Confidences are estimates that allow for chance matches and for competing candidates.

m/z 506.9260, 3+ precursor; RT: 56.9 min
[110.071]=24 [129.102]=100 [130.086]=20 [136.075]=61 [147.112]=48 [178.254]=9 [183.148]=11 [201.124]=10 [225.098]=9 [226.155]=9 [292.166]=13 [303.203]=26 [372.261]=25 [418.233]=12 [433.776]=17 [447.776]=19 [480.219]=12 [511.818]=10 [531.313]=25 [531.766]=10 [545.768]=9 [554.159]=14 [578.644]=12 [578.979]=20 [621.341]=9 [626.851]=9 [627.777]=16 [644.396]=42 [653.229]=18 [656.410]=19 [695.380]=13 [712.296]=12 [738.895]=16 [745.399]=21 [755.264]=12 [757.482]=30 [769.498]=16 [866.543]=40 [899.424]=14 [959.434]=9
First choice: SM(ox)DGM(ox)VPIANVPKK - very likely, 90%
Formula: C64H111N17O21S2; Monoisotopic mass: 1517.7582 Da; Mass error: -1.3 ppm; Intensity explained: 39%; Cleavages seen: 6 of 13; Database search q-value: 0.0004; Residues whose order the peaks leave open: S1-M5, A9-V11, P12-K13
Explained peaks: y1-H2O+ at 129.102, y1-NH3+ at 130.086, y1+ at 147.112, y3+ at 372.261, y8++ at 433.776, b5+ at 554.159, b6+ at 653.229, y6+ at 656.410, y7+ at 769.498, y8+ at 866.543

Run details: Proteolysis was carried out with trypsin. For these spectra the fragmentation method was HCD.